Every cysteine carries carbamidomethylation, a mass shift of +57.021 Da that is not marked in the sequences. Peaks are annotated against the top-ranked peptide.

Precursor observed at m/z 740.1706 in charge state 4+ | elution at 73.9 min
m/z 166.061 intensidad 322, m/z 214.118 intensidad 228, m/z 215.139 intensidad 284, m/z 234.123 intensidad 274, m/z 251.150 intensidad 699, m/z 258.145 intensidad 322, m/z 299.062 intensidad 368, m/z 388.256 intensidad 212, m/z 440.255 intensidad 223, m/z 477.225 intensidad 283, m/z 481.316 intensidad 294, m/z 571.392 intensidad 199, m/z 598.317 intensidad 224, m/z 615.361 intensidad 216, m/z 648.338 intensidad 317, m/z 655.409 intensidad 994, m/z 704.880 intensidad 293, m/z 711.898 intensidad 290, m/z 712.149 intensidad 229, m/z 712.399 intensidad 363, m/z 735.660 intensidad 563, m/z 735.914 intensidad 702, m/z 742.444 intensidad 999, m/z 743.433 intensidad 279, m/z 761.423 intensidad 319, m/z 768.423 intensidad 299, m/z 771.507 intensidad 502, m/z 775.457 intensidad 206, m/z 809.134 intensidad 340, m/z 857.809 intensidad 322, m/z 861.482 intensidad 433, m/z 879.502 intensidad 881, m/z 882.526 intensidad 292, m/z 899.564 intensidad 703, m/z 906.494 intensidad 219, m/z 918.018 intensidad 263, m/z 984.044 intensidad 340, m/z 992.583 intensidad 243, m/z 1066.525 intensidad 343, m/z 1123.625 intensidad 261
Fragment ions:
- 388.26: y3
- 655.41: y6
- 742.44: y7
- 879.50: y8
- 440.26: y8++
- 992.58: y9
- 1123.63: y10
- 775.46: y14++
- 882.53: y16++
- 711.90: y25++++
- 251.15: b2
- 477.23: b8++
- 1066.53: b9
- 648.34: b11++
- 704.88: b12++
- 761.42: b13++
- 861.48: b15++
- 918.02: b16++
- 768.42: b20+++
- 258.15: y2-NH3
- 735.66: p-H2O++++
- 735.91: p-NH3++++
- 215.14: TI internal
- 712.15: y25++++ M+1
- 712.40: y25++++ M+2
Best hit: IHESDRNTIKTLIVTLMLHSPVALQK
Confidence: high, 99%
Not ruled out: -
Chemical formula: C131H225N37O38S; Calculated monoisotopic mass: 2956.6532 Da; Mass error: +0.0 ppm; Explained intensity: 68%; Backbone bonds with an ion: 15 of 25; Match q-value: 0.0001

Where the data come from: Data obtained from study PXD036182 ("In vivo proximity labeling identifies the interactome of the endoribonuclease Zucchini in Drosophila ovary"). Biological source: Drosophila melanogaster. Conditions of this sample: material: ovary; genotype: transgenic Zucchini-TurboID; treatment: bait: Zucchini-TurboID; extract: streptavidin-enriched biotinylated peptides. Digested with trypsin. Acquired on Orbitrap Eclipse with HCD.